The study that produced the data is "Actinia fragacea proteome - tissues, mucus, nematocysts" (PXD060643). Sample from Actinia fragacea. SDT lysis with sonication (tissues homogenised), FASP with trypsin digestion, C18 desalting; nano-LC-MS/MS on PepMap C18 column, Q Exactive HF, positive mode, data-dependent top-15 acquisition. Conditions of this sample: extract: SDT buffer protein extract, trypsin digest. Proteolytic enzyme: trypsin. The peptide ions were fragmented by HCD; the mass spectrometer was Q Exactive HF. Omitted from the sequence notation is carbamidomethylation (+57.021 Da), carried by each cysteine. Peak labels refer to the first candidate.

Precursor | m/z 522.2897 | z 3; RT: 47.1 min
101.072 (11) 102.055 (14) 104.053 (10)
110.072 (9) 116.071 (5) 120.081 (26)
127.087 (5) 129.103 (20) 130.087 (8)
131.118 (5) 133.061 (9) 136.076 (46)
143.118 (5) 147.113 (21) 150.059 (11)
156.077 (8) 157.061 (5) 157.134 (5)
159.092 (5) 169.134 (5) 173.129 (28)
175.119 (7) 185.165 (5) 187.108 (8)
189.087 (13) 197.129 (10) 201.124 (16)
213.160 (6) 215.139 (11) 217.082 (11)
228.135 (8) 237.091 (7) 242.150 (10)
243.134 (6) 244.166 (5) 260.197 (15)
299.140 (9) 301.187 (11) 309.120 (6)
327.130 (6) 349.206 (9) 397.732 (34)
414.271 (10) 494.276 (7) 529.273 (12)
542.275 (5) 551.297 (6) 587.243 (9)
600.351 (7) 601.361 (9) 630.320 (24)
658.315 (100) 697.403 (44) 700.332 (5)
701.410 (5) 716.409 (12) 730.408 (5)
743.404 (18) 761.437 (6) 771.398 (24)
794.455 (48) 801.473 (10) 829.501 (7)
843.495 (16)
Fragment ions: 147.113 is y1 +K | 244.166 is y2 +P | 301.187 is y3 +G | 414.271 is y4 +L | 600.351 is y5 +W | 697.403 is y6 +P | 349.206 is y6++ | 794.455 is y7 +P | 397.732 is y7++ | 529.273 is b5 | 658.315 is b6 +E | 771.398 is b7 +L | 129.103 is y1-H2O | 130.087 is y1-NH3 | 630.320 is a6 | 743.404 is a7 | 494.276 is internal LPPW | 551.297 is internal PPWLG | 102.055 is imm(E) | 159.092 is imm(W)
Proposed peptide: REVSGELPPWLGPK
Estimated confidence: very high, 99%
PTMs: none; Elemental formula: C72H113N19O20; Mass error: +4.0 ppm; Neutral mass: 1563.847 Da; Order taken from the database: R1-G5